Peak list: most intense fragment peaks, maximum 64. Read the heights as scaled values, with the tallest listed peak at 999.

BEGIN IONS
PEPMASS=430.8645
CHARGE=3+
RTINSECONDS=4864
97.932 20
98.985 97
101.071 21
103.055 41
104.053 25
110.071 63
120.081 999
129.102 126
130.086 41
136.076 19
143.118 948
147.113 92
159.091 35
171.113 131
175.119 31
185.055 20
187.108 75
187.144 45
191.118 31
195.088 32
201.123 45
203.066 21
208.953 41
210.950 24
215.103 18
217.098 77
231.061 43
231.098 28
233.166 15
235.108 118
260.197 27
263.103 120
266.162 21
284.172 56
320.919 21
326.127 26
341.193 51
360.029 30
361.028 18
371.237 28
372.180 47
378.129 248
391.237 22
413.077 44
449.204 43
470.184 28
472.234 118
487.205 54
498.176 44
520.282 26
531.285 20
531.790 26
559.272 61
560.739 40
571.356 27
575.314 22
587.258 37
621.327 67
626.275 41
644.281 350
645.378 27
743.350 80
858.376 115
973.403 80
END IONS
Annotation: y1 +K (147.113), y2 +H (284.172), y3 +G (341.193), y4 +M (472.234), y5 +D (587.258), y6 +G (644.281), y7 +V (743.350), y7++ (372.180), y8 +D (858.376), y9 +D (973.403), y9++ (487.205), y10++ +F (560.739), b2 +GL (171.113), y1-H2O (129.102), y1-NH3 (130.086), y2-H2O (266.162), y6-H2O (626.275), a2 (143.118), DV-CO internal (187.108), GH internal (195.088), DD-CO internal (203.066), DV internal (215.103), DD internal (231.061), FD-CO internal (235.108), FD internal (263.103), MGH internal (326.127), FDD internal (378.129), imm(M) (104.053), imm(H) (110.071), imm(F) (120.081)
Possible identities:
1. GLFDDVGDMGHK (0.99)
Mods: none
Molecular formula: C55H83N15O19S
Monoisotopic mass: 1289.5710 Da
Mass error: +0.5 ppm
Share of listed intensity explained: 78%
Backbone bonds with an ion: 10 of 11
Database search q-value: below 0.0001
Protein: Uncharacterized protein (NEMVEDRAFT_v1g242245, A7S1R9)
Protein positions: 211-222
Species: Nematostella vectensis
Order taken from the database: G1-L2

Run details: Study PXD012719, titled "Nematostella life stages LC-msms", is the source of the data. This sample is of Nematostella vectensis origin. Cleaved with trypsin. Instrument: Q Exactive (fragmentation by HCD).